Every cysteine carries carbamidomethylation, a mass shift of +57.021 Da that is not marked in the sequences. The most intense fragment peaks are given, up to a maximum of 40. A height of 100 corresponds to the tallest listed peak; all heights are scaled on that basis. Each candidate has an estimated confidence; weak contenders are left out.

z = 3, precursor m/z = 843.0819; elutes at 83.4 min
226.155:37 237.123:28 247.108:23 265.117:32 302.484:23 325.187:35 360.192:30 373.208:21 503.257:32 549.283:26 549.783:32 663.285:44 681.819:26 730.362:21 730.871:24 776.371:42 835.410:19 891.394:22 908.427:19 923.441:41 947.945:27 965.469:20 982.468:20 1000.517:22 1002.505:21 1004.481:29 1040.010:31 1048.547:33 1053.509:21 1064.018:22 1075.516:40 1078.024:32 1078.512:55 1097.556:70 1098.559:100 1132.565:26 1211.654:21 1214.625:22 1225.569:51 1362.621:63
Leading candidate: YTIAALLSPYSYSTTAVVTNPKE and a calcium ion in place of two protons (+37.947 Da), position not fixed by the fragments
P(correct): 0.40
Peak labels: 1075.516: y20++, 265.117: b2, 1040.010: y19++, 360.192: b3-H2O, 1004.481: y18++, 237.123: a2, 947.945: y17++, 247.108: b2-H2O, 891.394: y16++, 373.208: int TTAV

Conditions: Sampled organism(s): Homo sapiens. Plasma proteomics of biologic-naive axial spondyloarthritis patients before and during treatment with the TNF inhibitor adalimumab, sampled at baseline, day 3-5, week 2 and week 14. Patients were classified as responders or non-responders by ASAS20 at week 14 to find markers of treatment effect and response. Conditions of this sample: material: depleted plasma; time: baseline; treatment: none (pre-treatment); clinical group: axial spondyloarthritis, non-responder. The protein sample was treated with trypsin for digestion. Spectra were acquired on Q Exactive HF.